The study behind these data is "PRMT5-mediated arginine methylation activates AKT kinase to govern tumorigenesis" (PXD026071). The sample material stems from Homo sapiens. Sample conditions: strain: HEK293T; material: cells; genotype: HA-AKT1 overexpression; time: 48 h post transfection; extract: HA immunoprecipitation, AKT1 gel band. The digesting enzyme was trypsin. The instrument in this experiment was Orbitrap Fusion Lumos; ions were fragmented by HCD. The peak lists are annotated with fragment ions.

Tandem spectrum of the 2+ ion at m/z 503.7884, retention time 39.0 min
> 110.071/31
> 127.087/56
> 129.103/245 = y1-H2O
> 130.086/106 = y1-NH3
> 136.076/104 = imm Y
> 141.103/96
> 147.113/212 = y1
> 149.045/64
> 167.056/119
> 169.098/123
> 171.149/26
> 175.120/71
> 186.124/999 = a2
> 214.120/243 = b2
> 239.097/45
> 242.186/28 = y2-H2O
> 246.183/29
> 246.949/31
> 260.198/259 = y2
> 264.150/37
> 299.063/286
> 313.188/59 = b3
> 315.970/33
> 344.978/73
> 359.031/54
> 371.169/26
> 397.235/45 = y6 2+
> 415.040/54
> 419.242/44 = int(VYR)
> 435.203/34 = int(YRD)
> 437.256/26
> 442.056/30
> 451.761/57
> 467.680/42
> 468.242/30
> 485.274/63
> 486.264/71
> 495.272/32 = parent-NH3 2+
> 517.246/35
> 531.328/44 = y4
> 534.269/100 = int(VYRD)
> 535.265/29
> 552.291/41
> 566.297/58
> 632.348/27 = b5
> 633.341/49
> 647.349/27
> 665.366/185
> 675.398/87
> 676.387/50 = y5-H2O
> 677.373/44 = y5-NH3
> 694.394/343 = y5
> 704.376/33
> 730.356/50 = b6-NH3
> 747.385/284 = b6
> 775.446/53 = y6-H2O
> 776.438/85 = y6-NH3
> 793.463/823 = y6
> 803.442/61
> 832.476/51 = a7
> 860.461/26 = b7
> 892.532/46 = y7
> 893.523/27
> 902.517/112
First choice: NVVYRDLK (very high, 99%)
Mass error: +1.5 ppm
Bonds covered: 7 of 7
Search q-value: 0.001
Observed mass: 1005.562 Da